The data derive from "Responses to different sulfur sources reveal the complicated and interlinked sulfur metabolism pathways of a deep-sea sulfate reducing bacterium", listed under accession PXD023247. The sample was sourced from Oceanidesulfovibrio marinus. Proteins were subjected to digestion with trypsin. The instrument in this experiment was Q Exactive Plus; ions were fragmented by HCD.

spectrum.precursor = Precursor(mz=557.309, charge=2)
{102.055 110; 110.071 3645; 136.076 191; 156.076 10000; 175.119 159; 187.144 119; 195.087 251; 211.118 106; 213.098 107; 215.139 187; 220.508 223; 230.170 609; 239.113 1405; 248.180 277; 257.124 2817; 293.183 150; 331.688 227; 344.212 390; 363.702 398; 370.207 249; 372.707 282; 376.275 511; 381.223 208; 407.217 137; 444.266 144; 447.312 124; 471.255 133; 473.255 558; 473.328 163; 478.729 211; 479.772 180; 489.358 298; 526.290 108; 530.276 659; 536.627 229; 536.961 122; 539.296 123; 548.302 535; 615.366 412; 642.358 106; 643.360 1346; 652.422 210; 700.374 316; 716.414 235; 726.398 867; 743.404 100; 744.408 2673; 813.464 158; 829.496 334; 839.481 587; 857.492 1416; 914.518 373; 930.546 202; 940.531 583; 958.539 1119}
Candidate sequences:
1. (tmt)-NEGLTLTH, probability 99%
PTMs: a TMT 6/10/11-plex tag on the N-terminus; Calculated monoisotopic mass: 1112.6029 Da; Explained intensity: 83%; Bond coverage: 7 of 7; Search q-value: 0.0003; Protein's organism: Oceanidesulfovibrio marinus; Precursor neutral mass: 1112.603 Da; Cleavage: one end was not made by the enzyme; Residues whose order the peaks leave open: none
Explained peaks:
  156.076 y(1)+
  110.071 H immonium
  257.124 y(2)+
  744.408 b(5)+
  857.492 b(6)+
  239.113 y(2)-H2O+
  643.360 b(4)+
  958.539 b(7)+
  726.398 b(5)-H2O+
  530.276 b(3)+
  230.170 whole tag
  839.481 b(6)-H2O+
  940.531 b(7)-H2O+
  473.255 b(2)+
  548.302 parent-H2O++
  615.366 a(4)+
  344.212 b(1)+
  829.496 a(6)+
  370.207 y(3)+
  716.414 a(5)+
  930.546 a(7)+
  215.139 internal LT
  471.255 y(4)+
  187.144 internal LT-CO
  102.055 E immonium